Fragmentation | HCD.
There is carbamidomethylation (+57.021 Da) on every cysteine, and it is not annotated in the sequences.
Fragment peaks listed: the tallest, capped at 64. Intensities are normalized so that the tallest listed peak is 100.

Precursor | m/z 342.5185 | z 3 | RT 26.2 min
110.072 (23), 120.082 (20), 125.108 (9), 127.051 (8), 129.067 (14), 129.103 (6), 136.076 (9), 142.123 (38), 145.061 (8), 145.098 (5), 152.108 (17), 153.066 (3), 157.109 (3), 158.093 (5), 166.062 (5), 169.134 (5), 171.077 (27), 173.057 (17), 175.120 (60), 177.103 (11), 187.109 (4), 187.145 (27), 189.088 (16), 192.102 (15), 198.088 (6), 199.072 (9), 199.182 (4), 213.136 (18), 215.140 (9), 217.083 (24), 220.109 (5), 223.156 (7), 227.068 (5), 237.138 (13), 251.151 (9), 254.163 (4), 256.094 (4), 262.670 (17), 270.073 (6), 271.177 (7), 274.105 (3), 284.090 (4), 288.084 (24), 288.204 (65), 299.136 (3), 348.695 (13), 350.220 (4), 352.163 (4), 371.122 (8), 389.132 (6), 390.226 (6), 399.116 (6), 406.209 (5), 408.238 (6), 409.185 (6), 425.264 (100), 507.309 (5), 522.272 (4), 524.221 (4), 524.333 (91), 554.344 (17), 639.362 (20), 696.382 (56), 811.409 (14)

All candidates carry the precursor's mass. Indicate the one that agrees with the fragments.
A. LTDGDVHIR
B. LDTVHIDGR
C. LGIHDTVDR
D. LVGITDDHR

A - LTDGDVHIR. The matched b and y ions number 12 for A, 3 for B, 1 for C and 1 for D.

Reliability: confident
Labelled peaks:
- imm H, 110.072
- internal-DG-CO, 145.061
- y1-H2O, 157.109
- y1-NH3, 158.093
- internal-DG, 173.057
- y1, 175.120
- a2, 187.145
- internal-TD-CO, 189.088
- internal-TD-H2O, 199.072
- y3 2+, 213.136
- b2, 215.140
- internal-TD, 217.083
- internal-HI-CO, 223.156
- internal-HI, 251.151
- internal-TDG-H2O, 256.094
- y4 2+, 262.670
- y2-NH3, 271.177
- internal-TDG, 274.105
- internal-DGD, 288.084
- y2, 288.204
- y6 2+, 348.695
- internal-VHI, 350.220
- internal-DVH, 352.163
- internal-TDGD, 389.132
- y7 2+, 406.209
- y3-NH3, 408.238
- internal-GDVH, 409.185
- y3, 425.264
- y4-NH3, 507.309
- y4, 524.333
- y5, 639.362
- y6, 696.382
- y7, 811.409